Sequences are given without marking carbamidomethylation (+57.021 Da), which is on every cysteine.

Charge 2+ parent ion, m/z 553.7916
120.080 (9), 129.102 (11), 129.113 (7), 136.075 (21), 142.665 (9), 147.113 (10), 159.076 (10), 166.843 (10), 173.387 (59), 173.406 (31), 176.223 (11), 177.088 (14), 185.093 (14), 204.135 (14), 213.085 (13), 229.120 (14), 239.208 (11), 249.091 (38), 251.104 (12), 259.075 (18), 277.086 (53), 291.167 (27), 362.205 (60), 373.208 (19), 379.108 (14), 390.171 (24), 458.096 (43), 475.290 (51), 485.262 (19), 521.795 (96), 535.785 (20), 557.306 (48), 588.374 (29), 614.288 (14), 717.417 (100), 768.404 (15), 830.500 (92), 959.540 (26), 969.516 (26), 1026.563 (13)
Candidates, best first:
1. M(ox)ELELIASGK | very high
Calculated mass: 1105.5689 Da
Intensity explained: 62%
Bonds covered: 9 of 9
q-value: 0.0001
From protein: Phosphoribosylaminoimidazole-succinocarboxamide synthase (purC2, A0A0D8FVF3)
Position in protein: 1-10
Organism: Ferrimicrobium acidiphilum
Residues whose order the peaks leave open: none
Peak assignments:
120.080 9 unknown
129.102 11 y1-H2O
129.113 7 unknown
136.075 21 unknown
142.665 9 unknown
147.113 10 y1
159.076 10 internal-AS
166.843 10 unknown
173.387 59 unknown
173.406 31 unknown
176.223 11 unknown
177.088 14 unknown
185.093 14 unknown
204.135 14 y2
213.085 13 unknown
229.120 14 unknown
239.208 11 unknown
249.091 38 a2
251.104 12 unknown
259.075 18 b2-H2O
277.086 53 b2
291.167 27 y3
362.205 60 y4
373.208 19 unknown
379.108 14 unknown
390.171 24 b3
458.096 43 unknown
475.290 51 y5
485.262 19 internal-ELEL
521.795 96 precursor-CH4SO++
535.785 20 unknown
557.306 48 unknown
588.374 29 y6
614.288 14 b5-H2O
717.417 100 y7
768.404 15 unknown
830.500 92 y8
959.540 26 y9
969.516 26 unknown
1026.563 13 unknown

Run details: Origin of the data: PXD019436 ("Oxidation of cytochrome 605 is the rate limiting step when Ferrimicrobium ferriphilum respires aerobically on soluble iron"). The sample was sourced from Ferrimicrobium acidiphilum DSM 19497. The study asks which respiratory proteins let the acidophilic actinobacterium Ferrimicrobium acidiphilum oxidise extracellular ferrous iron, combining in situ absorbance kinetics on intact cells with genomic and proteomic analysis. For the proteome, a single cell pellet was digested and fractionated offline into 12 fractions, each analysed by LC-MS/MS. Experimental condition: run type: fraction series; strain: DSM 19497; material: cells; fraction: basic reverse phase fraction 06. Peptides were produced with trypsin as the protease. MS2 spectra: HCD, acquired on Orbitrap Fusion.